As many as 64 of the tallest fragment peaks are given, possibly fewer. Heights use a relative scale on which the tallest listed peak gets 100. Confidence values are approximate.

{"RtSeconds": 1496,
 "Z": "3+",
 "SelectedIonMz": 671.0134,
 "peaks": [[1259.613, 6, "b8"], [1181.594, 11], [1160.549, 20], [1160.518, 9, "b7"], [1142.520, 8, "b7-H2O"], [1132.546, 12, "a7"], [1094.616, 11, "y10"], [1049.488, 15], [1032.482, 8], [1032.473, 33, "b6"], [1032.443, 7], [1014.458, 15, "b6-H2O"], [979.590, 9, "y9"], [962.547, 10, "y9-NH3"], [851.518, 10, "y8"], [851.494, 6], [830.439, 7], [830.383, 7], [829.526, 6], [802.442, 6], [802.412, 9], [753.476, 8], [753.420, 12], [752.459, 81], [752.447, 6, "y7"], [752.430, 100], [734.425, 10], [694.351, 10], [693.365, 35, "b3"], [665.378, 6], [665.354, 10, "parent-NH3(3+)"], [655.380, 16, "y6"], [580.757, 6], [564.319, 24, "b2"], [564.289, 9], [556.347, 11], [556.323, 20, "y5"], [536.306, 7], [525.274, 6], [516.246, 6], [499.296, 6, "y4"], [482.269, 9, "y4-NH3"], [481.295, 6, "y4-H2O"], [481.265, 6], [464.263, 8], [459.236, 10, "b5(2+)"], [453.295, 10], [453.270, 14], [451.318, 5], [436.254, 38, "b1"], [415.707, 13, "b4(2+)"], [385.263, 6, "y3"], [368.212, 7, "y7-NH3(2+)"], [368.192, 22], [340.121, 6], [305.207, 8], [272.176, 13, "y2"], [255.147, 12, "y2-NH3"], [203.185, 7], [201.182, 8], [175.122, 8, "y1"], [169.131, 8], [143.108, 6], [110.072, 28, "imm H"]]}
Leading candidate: [iTRAQ8plex]-MQEHSDQVPVGNIPR (secure)
Mods: an iTRAQ 8-plex tag on the N-terminus; Precursor mass error: -3.8 ppm; Share of listed intensity explained: 45%; Backbone bonds with an ion: 14 of 14; Source protein: DNA replication licensing factor MCM7 (MCM7, A0ABI7W5K8); Residues: 237-251; Species: Felis catus; Neutral mass: 2010.018 Da; Order not shown by the fragments: none

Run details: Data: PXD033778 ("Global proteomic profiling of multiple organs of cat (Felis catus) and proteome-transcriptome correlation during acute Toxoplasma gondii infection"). The material is from Felis catus. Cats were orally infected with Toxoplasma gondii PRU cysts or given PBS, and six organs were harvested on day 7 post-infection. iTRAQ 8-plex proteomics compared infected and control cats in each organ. Digestion enzyme: trypsin. The mass spectrometer was TripleTOF 5600.